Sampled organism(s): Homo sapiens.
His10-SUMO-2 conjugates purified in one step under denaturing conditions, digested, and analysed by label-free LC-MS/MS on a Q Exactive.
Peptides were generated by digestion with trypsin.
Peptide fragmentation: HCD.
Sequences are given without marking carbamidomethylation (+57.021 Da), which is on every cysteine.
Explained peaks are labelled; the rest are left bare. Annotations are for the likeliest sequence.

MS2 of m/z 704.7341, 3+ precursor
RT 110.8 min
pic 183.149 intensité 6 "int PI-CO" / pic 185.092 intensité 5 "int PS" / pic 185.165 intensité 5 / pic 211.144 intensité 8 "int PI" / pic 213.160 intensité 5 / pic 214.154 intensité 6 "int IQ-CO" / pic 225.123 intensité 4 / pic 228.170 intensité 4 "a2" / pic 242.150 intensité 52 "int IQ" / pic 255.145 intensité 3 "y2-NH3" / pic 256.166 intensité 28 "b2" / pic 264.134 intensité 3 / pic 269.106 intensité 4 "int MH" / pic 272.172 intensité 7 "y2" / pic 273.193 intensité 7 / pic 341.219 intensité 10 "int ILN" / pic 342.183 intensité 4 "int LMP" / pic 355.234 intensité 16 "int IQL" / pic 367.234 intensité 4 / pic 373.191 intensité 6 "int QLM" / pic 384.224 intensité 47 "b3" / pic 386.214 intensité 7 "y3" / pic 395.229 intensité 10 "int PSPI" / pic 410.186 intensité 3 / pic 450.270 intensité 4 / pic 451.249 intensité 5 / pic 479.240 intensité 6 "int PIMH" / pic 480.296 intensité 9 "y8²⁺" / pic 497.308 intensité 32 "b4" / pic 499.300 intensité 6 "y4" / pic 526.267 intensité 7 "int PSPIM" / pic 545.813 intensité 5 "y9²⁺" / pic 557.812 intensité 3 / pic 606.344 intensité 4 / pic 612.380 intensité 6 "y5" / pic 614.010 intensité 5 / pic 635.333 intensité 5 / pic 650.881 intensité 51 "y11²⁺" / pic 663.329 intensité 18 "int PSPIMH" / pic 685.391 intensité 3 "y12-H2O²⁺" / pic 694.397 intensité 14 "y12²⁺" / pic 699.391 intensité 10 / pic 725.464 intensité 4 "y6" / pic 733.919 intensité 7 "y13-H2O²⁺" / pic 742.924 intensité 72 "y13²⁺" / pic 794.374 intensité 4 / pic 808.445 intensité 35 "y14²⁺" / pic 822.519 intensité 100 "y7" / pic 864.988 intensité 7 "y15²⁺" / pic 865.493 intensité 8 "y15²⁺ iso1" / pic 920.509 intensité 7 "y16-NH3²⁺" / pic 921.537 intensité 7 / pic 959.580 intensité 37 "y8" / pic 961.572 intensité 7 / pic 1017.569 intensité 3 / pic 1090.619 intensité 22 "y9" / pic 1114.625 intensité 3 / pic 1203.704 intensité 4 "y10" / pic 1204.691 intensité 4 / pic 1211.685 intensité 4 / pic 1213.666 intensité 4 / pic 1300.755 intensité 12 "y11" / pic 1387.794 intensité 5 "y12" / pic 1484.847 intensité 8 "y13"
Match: (+43.01)-VIQLMPSPIMHPLILNPR 99%
Chemical formula: C96H162N26O23S2
Monoisotopic mass: 2111.1748 Da
Share of listed intensity explained: 87%